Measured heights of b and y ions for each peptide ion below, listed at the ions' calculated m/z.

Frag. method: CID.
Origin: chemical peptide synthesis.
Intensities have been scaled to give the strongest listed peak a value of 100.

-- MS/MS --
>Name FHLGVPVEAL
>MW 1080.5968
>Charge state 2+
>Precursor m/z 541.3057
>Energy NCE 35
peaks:
m/z 203.139 | int 8 | assignment y2
m/z 285.135 | int 1 | assignment b2
m/z 326.184 | int 3 | assignment b6^2
m/z 332.182 | int 3 | assignment y3
m/z 375.719 | int 2 | assignment b7^2
m/z 398.219 | int 2 | assignment b3
m/z 440.240 | int 16 | assignment b8^2
m/z 475.758 | int 100 | assignment b9^2
m/z 528.303 | int 44 | assignment y5
m/z 554.309 | int 48 | assignment b5
m/z 750.430 | int 12 | assignment b7
m/z 879.472 | int 24 | assignment b8
m/z 950.509 | int 13 | assignment b9

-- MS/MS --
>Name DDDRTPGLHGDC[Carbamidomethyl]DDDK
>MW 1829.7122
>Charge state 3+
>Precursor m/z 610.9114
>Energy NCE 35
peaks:
m/z 262.140 | int 24 | assignment y2
m/z 377.167 | int 8 | assignment y3
m/z 384.129 | int 1 | assignment y6^2
m/z 435.701 | int 2 | assignment b8^2
m/z 481.169 | int 25 | assignment y8^2
m/z 492.194 | int 1 | assignment y4
m/z 502.189 | int 5 | assignment b4
m/z 504.231 | int 14 | assignment b9^2
m/z 532.741 | int 8 | assignment b10^2
m/z 537.711 | int 5 | assignment y9^2
m/z 566.222 | int 8 | assignment y10^2
m/z 590.255 | int 21 | assignment b11^2
m/z 603.237 | int 6 | assignment b5
m/z 652.224 | int 7 | assignment y5
m/z 665.272 | int 4 | assignment y12^2
m/z 670.270 | int 18 | assignment b12^2
m/z 700.290 | int 7 | assignment b6
m/z 727.784 | int 33 | assignment b13^2
m/z 743.323 | int 3 | assignment y13^2
m/z 757.311 | int 2 | assignment b7
m/z 767.251 | int 4 | assignment y6
m/z 785.297 | int 100 | assignment b14^2
m/z 800.836 | int 1 | assignment y14^2
m/z 824.273 | int 29 | assignment y7
m/z 842.811 | int 31 | assignment b15^2
m/z 858.350 | int 6 | assignment y15^2
m/z 870.395 | int 26 | assignment b8
m/z 961.332 | int 3 | assignment y8
m/z 1007.454 | int 6 | assignment b9
m/z 1074.416 | int 5 | assignment y9

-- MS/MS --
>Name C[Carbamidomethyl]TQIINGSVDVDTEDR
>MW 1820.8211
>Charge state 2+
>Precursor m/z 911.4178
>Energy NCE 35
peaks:
m/z 290.146 | int 4 | assignment y2
m/z 390.144 | int 19 | assignment b3
m/z 419.188 | int 2 | assignment y3
m/z 474.717 | int 2 | assignment y8^2
m/z 503.228 | int 33 | assignment b4
m/z 520.236 | int 17 | assignment y4
m/z 603.765 | int 2 | assignment y11^2
m/z 616.312 | int 28 | assignment b5
m/z 635.263 | int 55 | assignment y5
m/z 716.849 | int 2 | assignment y13^2
m/z 730.355 | int 12 | assignment b6
m/z 734.332 | int 19 | assignment y6
m/z 780.879 | int 9 | assignment y14^2
m/z 787.377 | int 6 | assignment b7
m/z 831.402 | int 3 | assignment y15^2
m/z 849.358 | int 58 | assignment y7
m/z 874.409 | int 8 | assignment b8
m/z 948.427 | int 27 | assignment y8
m/z 973.477 | int 10 | assignment b9
m/z 1035.459 | int 20 | assignment y9
m/z 1088.504 | int 7 | assignment b10
m/z 1092.480 | int 54 | assignment y10
m/z 1187.573 | int 18 | assignment b11
m/z 1206.523 | int 100 | assignment y11
m/z 1302.599 | int 17 | assignment b12
m/z 1319.607 | int 55 | assignment y12
m/z 1403.647 | int 2 | assignment b13
m/z 1432.691 | int 16 | assignment y13
m/z 1532.690 | int 2 | assignment b14
m/z 1560.750 | int 1 | assignment y14
m/z 1647.717 | int 3 | assignment b15

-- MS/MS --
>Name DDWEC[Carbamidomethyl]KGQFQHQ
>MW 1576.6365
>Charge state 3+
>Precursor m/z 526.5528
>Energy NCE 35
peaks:
m/z 231.061 | int 17 | assignment b2
m/z 280.135 | int 4 | assignment y4^2
m/z 284.135 | int 9 | assignment y2
m/z 344.164 | int 2 | assignment y5^2
m/z 372.675 | int 2 | assignment y6^2
m/z 412.194 | int 6 | assignment y3
m/z 417.140 | int 17 | assignment b3
m/z 436.722 | int 14 | assignment y7^2
m/z 446.169 | int 4 | assignment b7^2
m/z 510.198 | int 12 | assignment b8^2
m/z 516.738 | int 43 | assignment y8^2
m/z 546.183 | int 10 | assignment b4
m/z 559.262 | int 26 | assignment y4
m/z 581.259 | int 75 | assignment y9^2
m/z 583.732 | int 4 | assignment b9^2
m/z 647.761 | int 4 | assignment b10^2
m/z 674.299 | int 100 | assignment y10^2
m/z 687.321 | int 2 | assignment y5
m/z 706.214 | int 2 | assignment b5
m/z 716.291 | int 15 | assignment b11^2
m/z 731.812 | int 2 | assignment y11^2
m/z 744.342 | int 4 | assignment y6
m/z 891.330 | int 1 | assignment b7
m/z 1019.389 | int 2 | assignment b8

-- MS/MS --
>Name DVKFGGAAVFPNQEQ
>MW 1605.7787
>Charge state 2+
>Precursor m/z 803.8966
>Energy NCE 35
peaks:
m/z 404.178 | int 1 | assignment y3
m/z 490.266 | int 2 | assignment b4
m/z 547.287 | int 2 | assignment b5
m/z 615.273 | int 61 | assignment y5
m/z 675.346 | int 5 | assignment b7
m/z 696.849 | int 11 | assignment y13^2
m/z 730.862 | int 13 | assignment b14^2
m/z 746.383 | int 9 | assignment b8
m/z 762.342 | int 100 | assignment y6
m/z 845.452 | int 70 | assignment b9
m/z 861.410 | int 7 | assignment y7
m/z 932.447 | int 7 | assignment y8
m/z 992.520 | int 59 | assignment b10
m/z 1003.484 | int 1 | assignment y9
m/z 1060.506 | int 1 | assignment y10
m/z 1117.527 | int 4 | assignment y11
m/z 1203.616 | int 2 | assignment b12
m/z 1264.596 | int 11 | assignment y12
m/z 1331.674 | int 4 | assignment b13
m/z 1460.717 | int 4 | assignment b14

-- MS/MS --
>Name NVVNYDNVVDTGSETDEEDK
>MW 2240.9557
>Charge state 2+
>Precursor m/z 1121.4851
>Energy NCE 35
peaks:
m/z 391.182 | int 2 | assignment y3
m/z 427.230 | int 3 | assignment b4
m/z 520.225 | int 6 | assignment y4
m/z 590.293 | int 8 | assignment b5
m/z 635.252 | int 7 | assignment y5
m/z 705.320 | int 10 | assignment b6
m/z 736.300 | int 19 | assignment y6
m/z 769.329 | int 1 | assignment y14^2
m/z 819.363 | int 4 | assignment b7
m/z 865.342 | int 11 | assignment y7
m/z 918.432 | int 38 | assignment b8
m/z 952.374 | int 13 | assignment y8
m/z 965.395 | int 15 | assignment y17^2
m/z 1009.396 | int 47 | assignment y9
m/z 1014.929 | int 20 | assignment y18^2
m/z 1017.500 | int 31 | assignment b9
m/z 1064.464 | int 2 | assignment y19^2
m/z 1110.443 | int 32 | assignment y10
m/z 1132.527 | int 4 | assignment b10
m/z 1225.470 | int 100 | assignment y11
m/z 1233.575 | int 16 | assignment b11
m/z 1290.596 | int 4 | assignment b12
m/z 1324.539 | int 85 | assignment y12
m/z 1377.628 | int 5 | assignment b13
m/z 1423.607 | int 12 | assignment y13
m/z 1506.671 | int 7 | assignment b14
m/z 1537.650 | int 19 | assignment y14
m/z 1607.718 | int 4 | assignment b15
m/z 1652.677 | int 22 | assignment y15
m/z 1722.745 | int 3 | assignment b16
m/z 1815.740 | int 11 | assignment y16
m/z 1851.788 | int 3 | assignment b17
m/z 1929.783 | int 17 | assignment y17
m/z 1980.830 | int 3 | assignment b18

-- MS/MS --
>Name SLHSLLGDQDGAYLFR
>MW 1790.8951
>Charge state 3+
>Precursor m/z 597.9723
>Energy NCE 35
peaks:
m/z 175.119 | int 6 | assignment y1
m/z 201.123 | int 4 | assignment b2
m/z 213.111 | int 2 | assignment b4^2
m/z 218.139 | int 1 | assignment y3^2
m/z 269.653 | int 1 | assignment b5^2
m/z 299.671 | int 18 | assignment y4^2
m/z 322.187 | int 51 | assignment y2
m/z 326.195 | int 5 | assignment b6^2
m/z 335.190 | int 1 | assignment y5^2
m/z 338.182 | int 5 | assignment b3
m/z 354.706 | int 3 | assignment b7^2
m/z 363.700 | int 6 | assignment y6^2
m/z 412.219 | int 28 | assignment b8^2
m/z 421.214 | int 10 | assignment y7^2
m/z 425.214 | int 3 | assignment b4
m/z 435.271 | int 91 | assignment y3
m/z 476.248 | int 60 | assignment b9^2
m/z 485.243 | int 17 | assignment y8^2
m/z 533.762 | int 94 | assignment b10^2
m/z 538.298 | int 16 | assignment b5
m/z 542.757 | int 14 | assignment y9^2
m/z 562.273 | int 56 | assignment b11^2
m/z 571.267 | int 31 | assignment y10^2
m/z 598.335 | int 2 | assignment y4
m/z 627.809 | int 9 | assignment y11^2
m/z 651.382 | int 42 | assignment b6
m/z 669.372 | int 38 | assignment y5
m/z 679.323 | int 54 | assignment b13^2
m/z 684.351 | int 7 | assignment y12^2
m/z 708.404 | int 18 | assignment b7
m/z 726.393 | int 100 | assignment y6
m/z 727.867 | int 63 | assignment y13^2
m/z 735.865 | int 37 | assignment b14^2
m/z 796.397 | int 14 | assignment y14^2
m/z 809.399 | int 9 | assignment b15^2
m/z 823.431 | int 39 | assignment b8
m/z 841.420 | int 49 | assignment y7
m/z 852.939 | int 4 | assignment y15^2
m/z 951.489 | int 15 | assignment b9
m/z 969.479 | int 5 | assignment y8
m/z 1066.516 | int 4 | assignment b10
m/z 1123.538 | int 1 | assignment b11
m/z 1141.527 | int 1 | assignment y10
m/z 1194.575 | int 5 | assignment b12

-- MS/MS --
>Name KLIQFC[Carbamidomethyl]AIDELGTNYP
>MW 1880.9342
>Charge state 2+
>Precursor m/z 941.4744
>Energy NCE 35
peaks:
m/z 279.134 | int 2 | assignment y2
m/z 355.270 | int 1 | assignment b3
m/z 483.329 | int 1 | assignment b4
m/z 551.246 | int 2 | assignment y5
m/z 630.397 | int 4 | assignment b5
m/z 664.330 | int 3 | assignment y6
m/z 666.355 | int 2 | assignment b11^2
m/z 694.866 | int 3 | assignment b12^2
m/z 745.390 | int 2 | assignment b13^2
m/z 790.428 | int 8 | assignment b6
m/z 793.373 | int 13 | assignment y7
m/z 802.411 | int 10 | assignment b14^2
m/z 861.465 | int 11 | assignment b7
m/z 883.943 | int 100 | assignment b15^2
m/z 908.400 | int 6 | assignment y8
m/z 974.549 | int 12 | assignment b8
m/z 1021.484 | int 3 | assignment y9
m/z 1089.576 | int 6 | assignment b9
m/z 1092.521 | int 1 | assignment y10
m/z 1218.619 | int 5 | assignment b10
m/z 1252.551 | int 2 | assignment y11
m/z 1331.703 | int 10 | assignment b11
m/z 1388.724 | int 2 | assignment b12
m/z 1399.620 | int 1 | assignment y12
m/z 1489.772 | int 3 | assignment b13
m/z 1527.678 | int 1 | assignment y13
m/z 1603.815 | int 5 | assignment b14

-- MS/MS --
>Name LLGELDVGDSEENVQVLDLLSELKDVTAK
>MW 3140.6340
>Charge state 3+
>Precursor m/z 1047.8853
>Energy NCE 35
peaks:
m/z 413.239 | int 2 | assignment b4
m/z 526.324 | int 2 | assignment b5
m/z 533.293 | int 1 | assignment y5
m/z 608.861 | int 2 | assignment y11^2
m/z 641.350 | int 3 | assignment b6
m/z 666.374 | int 2 | assignment y12^2
m/z 722.917 | int 2 | assignment y13^2
m/z 740.419 | int 6 | assignment b7
m/z 774.472 | int 1 | assignment y7
m/z 797.440 | int 2 | assignment b8
m/z 836.480 | int 3 | assignment y15^2
m/z 886.014 | int 2 | assignment y16^2
m/z 903.515 | int 1 | assignment y8
m/z 912.467 | int 3 | assignment b9
m/z 943.036 | int 5 | assignment y17^2
m/z 990.547 | int 4 | assignment y9
m/z 999.499 | int 2 | assignment b10
m/z 1007.557 | int 9 | assignment y18^2
m/z 1072.078 | int 4 | assignment y19^2
m/z 1103.631 | int 2 | assignment y10
m/z 1115.594 | int 23 | assignment y20^2
m/z 1128.542 | int 2 | assignment b11
m/z 1173.108 | int 16 | assignment y21^2
m/z 1201.619 | int 100 | assignment y22^2
m/z 1216.715 | int 3 | assignment y11
m/z 1251.153 | int 32 | assignment y23^2
m/z 1257.584 | int 1 | assignment b12
m/z 1308.666 | int 37 | assignment y24^2
m/z 1331.742 | int 2 | assignment y12
m/z 1362.695 | int 2 | assignment b25^2
m/z 1365.208 | int 21 | assignment y25^2
m/z 1429.729 | int 2 | assignment y26^2
m/z 1444.826 | int 2 | assignment y13
m/z 1458.240 | int 11 | assignment y27^2
m/z 1470.696 | int 1 | assignment b14
m/z 1543.894 | int 1 | assignment y14
m/z 1671.953 | int 1 | assignment y15

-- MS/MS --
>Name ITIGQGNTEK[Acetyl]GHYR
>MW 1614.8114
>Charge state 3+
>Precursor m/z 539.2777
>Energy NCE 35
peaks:
m/z 215.139 | int 7 | assignment b2
m/z 385.245 | int 1 | assignment b4
m/z 513.303 | int 2 | assignment b5
m/z 523.754 | int 2 | assignment y8^2
m/z 532.263 | int 1 | assignment y4
m/z 552.265 | int 9 | assignment y9^2
m/z 616.294 | int 6 | assignment y10^2
m/z 644.805 | int 49 | assignment y11^2
m/z 701.347 | int 100 | assignment y12^2
m/z 751.871 | int 22 | assignment y13^2

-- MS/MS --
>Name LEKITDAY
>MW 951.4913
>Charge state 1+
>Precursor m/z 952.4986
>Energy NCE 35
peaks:
m/z 371.229 | int 9 | assignment b3
m/z 469.193 | int 1 | assignment y4
m/z 484.313 | int 43 | assignment b4
m/z 582.277 | int 3 | assignment y5
m/z 585.361 | int 15 | assignment b5
m/z 700.388 | int 58 | assignment b6
m/z 710.372 | int 27 | assignment y6
m/z 771.425 | int 100 | assignment b7
m/z 839.415 | int 2 | assignment y7

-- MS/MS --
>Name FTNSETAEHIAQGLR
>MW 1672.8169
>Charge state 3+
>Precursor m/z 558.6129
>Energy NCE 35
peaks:
m/z 249.123 | int 8 | assignment b2
m/z 345.224 | int 2 | assignment y3
m/z 397.735 | int 2 | assignment y7^2
m/z 450.198 | int 1 | assignment b4
m/z 462.257 | int 1 | assignment y8^2
m/z 473.283 | int 2 | assignment y4
m/z 497.775 | int 2 | assignment y9^2
m/z 509.217 | int 2 | assignment b9^2
m/z 544.320 | int 7 | assignment y5
m/z 548.299 | int 11 | assignment y10^2
m/z 601.278 | int 1 | assignment b11^2
m/z 612.820 | int 5 | assignment y11^2
m/z 656.336 | int 20 | assignment y12^2
m/z 657.404 | int 6 | assignment y6
m/z 713.358 | int 100 | assignment y13^2
m/z 763.882 | int 19 | assignment y14^2

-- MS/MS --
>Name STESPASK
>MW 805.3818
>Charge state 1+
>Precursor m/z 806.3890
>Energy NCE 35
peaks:
m/z 234.145 | int 6 | assignment y2
m/z 305.182 | int 6 | assignment y3
m/z 318.130 | int 1 | assignment b3
m/z 402.235 | int 100 | assignment y4
m/z 405.162 | int 4 | assignment b4
m/z 489.267 | int 77 | assignment y5
m/z 502.214 | int 3 | assignment b5
m/z 573.251 | int 12 | assignment b6
m/z 618.309 | int 15 | assignment y6
m/z 660.284 | int 14 | assignment b7
m/z 719.357 | int 3 | assignment y7